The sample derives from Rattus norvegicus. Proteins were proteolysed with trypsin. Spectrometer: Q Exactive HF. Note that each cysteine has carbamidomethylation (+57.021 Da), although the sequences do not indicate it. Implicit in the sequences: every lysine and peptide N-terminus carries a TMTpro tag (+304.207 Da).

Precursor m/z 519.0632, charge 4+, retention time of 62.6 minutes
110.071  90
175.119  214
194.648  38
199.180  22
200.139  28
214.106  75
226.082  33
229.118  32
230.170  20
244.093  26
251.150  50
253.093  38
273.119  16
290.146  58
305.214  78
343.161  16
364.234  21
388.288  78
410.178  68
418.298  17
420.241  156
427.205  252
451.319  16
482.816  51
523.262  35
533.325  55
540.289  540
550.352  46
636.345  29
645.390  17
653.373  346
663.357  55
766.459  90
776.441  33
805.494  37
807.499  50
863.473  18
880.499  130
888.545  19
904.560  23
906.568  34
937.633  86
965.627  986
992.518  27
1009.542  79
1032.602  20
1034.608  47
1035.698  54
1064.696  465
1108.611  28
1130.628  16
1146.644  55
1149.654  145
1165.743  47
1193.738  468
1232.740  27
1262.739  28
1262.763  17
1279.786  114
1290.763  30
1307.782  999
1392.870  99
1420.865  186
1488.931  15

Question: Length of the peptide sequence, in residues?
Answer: The peptide is 12 residues long.

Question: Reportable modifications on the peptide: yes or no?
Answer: No, nothing to report.

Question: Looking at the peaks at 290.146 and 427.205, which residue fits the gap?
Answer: Observed difference: 137.059. Matching residue: histidine (H). Residue mass: 137.059.

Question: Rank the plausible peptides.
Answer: DLKVENILLHDR (99%)

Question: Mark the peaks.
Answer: 110.071 -> H immonium; 175.119 -> y1; 214.106 -> y3++; 226.082 -> int EN-H2O; 229.118 -> int VE; 244.093 -> int EN; 251.150 -> int LH; 253.093 -> int HD; 273.119 -> y2-NH3; 290.146 -> y2; 305.214 -> intact tag; 343.161 -> int VEN; 364.234 -> int LLH; 410.178 -> y3-NH3; 420.241 -> b1; 427.205 -> y3; 523.262 -> y4-NH3; 533.325 -> b2; 540.289 -> y4; 636.345 -> y5-NH3; 645.390 -> b6-H2O++; 653.373 -> y5; 766.459 -> y6; 863.473 -> y7-NH3; 880.499 -> y7; 937.633 -> a3; 965.627 -> b3; 992.518 -> y8-NH3; 1009.542 -> y8; 1064.696 -> b4; 1108.611 -> y9; 1165.743 -> a5; 1193.738 -> b5; 1279.786 -> a6; 1290.763 -> b6-NH3; 1307.782 -> b6; 1392.870 -> a7; 1420.865 -> b7

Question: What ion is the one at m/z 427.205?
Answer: m/z 427.205 is assigned as y3, that is, the last 3 residues (HDR), charge 1+.

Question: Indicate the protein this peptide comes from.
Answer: AP2-associated protein kinase 1 (Aak1, P0C1X8), residues 176 to 187.